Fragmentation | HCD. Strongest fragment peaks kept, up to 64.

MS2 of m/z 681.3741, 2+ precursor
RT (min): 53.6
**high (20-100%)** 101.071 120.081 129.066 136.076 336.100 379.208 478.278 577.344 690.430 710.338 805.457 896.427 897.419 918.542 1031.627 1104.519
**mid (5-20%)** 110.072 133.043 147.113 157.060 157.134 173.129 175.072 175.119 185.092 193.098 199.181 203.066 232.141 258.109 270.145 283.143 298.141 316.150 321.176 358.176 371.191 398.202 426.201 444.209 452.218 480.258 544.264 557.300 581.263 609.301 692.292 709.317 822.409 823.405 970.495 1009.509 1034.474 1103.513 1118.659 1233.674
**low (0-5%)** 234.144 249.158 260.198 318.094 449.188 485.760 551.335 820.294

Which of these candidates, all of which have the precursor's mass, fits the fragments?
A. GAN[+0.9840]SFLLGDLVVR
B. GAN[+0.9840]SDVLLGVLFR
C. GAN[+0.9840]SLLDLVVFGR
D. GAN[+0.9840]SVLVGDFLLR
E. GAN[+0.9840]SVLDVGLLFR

The answer is C. Matched b and y ions by option: 5 for A, 5 for B, 13 for C, 5 for D and 5 for E.

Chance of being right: 99%
Peak identities:
a2 101.071
F immonium 120.081
b2 129.066
int N[+0.9840]S-CO 175.072
y1 175.119
int N[+0.9840]S 203.066
y2 232.141
int N[+0.9840]SL-H2O 298.141
int N[+0.9840]SL 316.150
y3 379.208
b5-H2O 426.201
b5 444.209
y4 478.278
y5 577.344
y6 690.430
y7 805.457
y8 918.542
y9 1031.627
y10 1118.659
y11 1233.674